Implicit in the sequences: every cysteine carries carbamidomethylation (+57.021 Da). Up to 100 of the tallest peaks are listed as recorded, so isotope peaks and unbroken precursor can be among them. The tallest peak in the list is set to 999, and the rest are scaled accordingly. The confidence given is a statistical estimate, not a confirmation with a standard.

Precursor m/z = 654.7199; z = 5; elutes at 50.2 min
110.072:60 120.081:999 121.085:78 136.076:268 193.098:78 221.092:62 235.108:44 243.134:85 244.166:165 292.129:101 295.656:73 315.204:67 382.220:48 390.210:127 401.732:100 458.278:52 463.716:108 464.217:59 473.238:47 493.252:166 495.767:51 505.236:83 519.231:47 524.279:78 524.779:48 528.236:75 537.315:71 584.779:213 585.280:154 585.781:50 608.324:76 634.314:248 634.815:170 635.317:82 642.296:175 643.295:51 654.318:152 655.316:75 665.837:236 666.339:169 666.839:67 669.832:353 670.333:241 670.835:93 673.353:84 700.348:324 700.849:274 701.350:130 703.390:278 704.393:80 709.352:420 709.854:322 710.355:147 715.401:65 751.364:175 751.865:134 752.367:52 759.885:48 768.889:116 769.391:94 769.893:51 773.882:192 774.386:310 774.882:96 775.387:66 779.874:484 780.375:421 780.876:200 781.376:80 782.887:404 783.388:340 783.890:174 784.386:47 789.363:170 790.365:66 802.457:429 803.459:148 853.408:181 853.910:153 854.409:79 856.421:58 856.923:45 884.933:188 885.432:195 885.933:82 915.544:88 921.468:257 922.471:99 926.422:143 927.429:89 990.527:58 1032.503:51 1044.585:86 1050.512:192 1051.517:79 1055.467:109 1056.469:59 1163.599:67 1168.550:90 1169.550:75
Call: PQRPVHFQGPADSFFGYAVLEHFHDNTR, 99%
Formula: C150H209N43O41
Calculated monoisotopic mass: 3268.5591 Da
Protein's organism: Homo sapiens
Precursor neutral mass: 3268.563 Da
Marked peaks: [(390.210, "y3"), (505.236, "y4"), (642.296, "y5"), (789.363, "y6"), (926.422, "y7"), (463.716, "y7 2+"), (1055.467, "y8"), (528.236, "y8 2+"), (1168.550, "y9"), (584.779, "y9 2+"), (634.314, "y10 2+"), (669.832, "y11 2+"), (751.364, "y12 2+"), (779.874, "y13 2+"), (853.408, "y14 2+"), (382.220, "b3"), (715.401, "b6"), (990.527, "b8"), (495.767, "b8 2+"), (524.279, "b9 2+"), (608.324, "b11 2+"), (665.837, "b12 2+"), (709.352, "b13 2+"), (473.238, "b13 3+"), (782.887, "b14 2+"), (856.421, "b15 2+"), (884.933, "b16 2+"), (519.231, "y8-H2O 2+"), (700.348, "b13-H2O 2+"), (773.882, "b14-H2O 2+"), (193.098, "int GY-CO"), (221.092, "int GY"), (235.108, "int SF"), (243.134, "int LE"), (292.129, "int GYA"), (666.339, "int PVHFQG"), (110.072, "imm. H"), (120.081, "imm. F"), (136.076, "imm. Y"), (121.085, "imm. F iso1"), (464.217, "y7 2+ iso1"), (524.779, "b9 2+ iso1"), (585.280, "y9 2+ iso1"), (585.781, "y9 2+ iso2"), (634.815, "y10 2+ iso1"), (635.317, "y10 2+ iso2"), (643.295, "y5 iso1"), (670.333, "y11 2+ iso1"), (670.835, "y11 2+ iso2"), (700.849, "b13-H2O 2+ iso1"), (701.350, "b13-H2O 2+ iso2"), (709.854, "b13 2+ iso1"), (710.355, "b13 2+ iso2"), (751.865, "y12 2+ iso1"), (752.367, "y12 2+ iso2"), (774.386, "b14-H2O 2+ iso1"), (774.882, "b14-H2O 2+ iso2"), (775.387, "b14-H2O 2+ iso3"), (780.375, "y13 2+ iso1"), (780.876, "y13 2+ iso2"), (781.376, "y13 2+ iso3"), (783.388, "b14 2+ iso1"), (783.890, "b14 2+ iso2"), (784.386, "b14 2+ iso3"), (790.365, "y6 iso1"), (853.910, "y14 2+ iso1"), (854.409, "y14 2+ iso2"), (856.923, "b15 2+ iso1"), (885.432, "b16 2+ iso1"), (885.933, "b16 2+ iso2"), (927.429, "y7 iso1"), (1056.469, "y8 iso1"), (1169.550, "y9 iso1")]

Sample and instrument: Organism of origin: Homo sapiens. The spectra were recorded with HCD fragmentation.